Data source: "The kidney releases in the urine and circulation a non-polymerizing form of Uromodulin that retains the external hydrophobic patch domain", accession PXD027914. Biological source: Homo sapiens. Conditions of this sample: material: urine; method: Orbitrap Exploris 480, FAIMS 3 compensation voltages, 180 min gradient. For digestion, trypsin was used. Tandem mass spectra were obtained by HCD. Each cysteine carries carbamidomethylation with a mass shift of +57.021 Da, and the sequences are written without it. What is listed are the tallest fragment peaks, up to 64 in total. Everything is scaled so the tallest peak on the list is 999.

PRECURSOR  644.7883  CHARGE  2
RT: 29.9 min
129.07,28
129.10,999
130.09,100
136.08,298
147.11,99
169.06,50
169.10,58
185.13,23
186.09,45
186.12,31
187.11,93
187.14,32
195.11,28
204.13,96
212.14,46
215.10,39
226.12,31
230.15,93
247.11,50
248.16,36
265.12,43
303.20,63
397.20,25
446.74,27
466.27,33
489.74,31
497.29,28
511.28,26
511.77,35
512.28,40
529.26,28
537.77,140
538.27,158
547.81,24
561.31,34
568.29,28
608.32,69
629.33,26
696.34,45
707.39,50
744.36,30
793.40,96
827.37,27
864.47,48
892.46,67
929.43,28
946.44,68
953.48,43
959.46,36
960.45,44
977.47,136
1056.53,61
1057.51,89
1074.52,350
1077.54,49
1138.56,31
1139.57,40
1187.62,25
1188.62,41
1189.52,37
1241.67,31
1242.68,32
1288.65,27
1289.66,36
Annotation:
mz,ion
129.10,y1-H2O
130.09,y1-NH3
136.08,immonium Y
147.11,y1
186.12,y2-H2O
187.11,a2
204.13,y2
215.10,b2
303.20,y3
466.27,y4
629.33,y5
744.36,y6
959.46,y8
1189.52,y10
Peptide call: VDDSQDYYVGK (confidence 99%)
Mods: none
Elemental formula: C56H81N13O22
Theoretical neutral mass: 1287.5619 Da
Precursor mass error: +0.1 ppm
Explained intensity: 42%
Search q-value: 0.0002
Protein's organism: Homo sapiens
Order not fixed by the main ion series: S4-Q5